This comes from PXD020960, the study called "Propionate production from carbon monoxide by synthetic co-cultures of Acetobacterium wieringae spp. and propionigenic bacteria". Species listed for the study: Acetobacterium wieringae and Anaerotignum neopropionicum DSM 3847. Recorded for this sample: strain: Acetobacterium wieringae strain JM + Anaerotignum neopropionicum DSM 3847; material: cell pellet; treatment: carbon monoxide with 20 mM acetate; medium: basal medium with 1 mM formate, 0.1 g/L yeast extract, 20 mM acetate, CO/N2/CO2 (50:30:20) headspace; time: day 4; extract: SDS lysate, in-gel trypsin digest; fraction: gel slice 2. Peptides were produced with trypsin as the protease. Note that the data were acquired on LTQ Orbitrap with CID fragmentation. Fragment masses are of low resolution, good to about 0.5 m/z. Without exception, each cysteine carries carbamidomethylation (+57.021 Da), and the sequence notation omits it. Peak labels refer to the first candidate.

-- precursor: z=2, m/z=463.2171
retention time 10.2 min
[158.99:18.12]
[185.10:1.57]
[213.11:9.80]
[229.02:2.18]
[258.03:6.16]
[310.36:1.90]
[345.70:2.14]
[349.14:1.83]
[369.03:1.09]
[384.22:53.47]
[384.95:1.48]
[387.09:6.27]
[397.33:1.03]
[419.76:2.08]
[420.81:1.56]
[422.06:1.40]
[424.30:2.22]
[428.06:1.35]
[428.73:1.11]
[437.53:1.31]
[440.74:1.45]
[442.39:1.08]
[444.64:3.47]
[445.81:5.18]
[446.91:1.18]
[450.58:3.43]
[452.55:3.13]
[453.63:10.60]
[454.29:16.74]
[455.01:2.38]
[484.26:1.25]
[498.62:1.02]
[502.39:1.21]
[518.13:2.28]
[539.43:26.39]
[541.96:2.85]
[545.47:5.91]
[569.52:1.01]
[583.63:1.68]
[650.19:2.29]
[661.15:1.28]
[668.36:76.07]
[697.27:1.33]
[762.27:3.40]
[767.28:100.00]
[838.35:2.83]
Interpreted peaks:
b2	158.99
b3	258.03
y6^2	384.22
b4	387.09
y7^2	419.76
y3	424.30
precursor-H2O^2	454.29
y4	539.43
y5-H2O	650.19
y5	668.36
b7-NH3	762.27
y6	767.28
y7	838.35
Candidate sequences:
#1 SAVEDNYK 99%
Monoisotopic mass: 924.4189 Da
Error: +0.8 ppm
Intensity explained: 80%
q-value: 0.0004
Observed mass: 924.420 Da
Peptide ends: one end was not made by the enzyme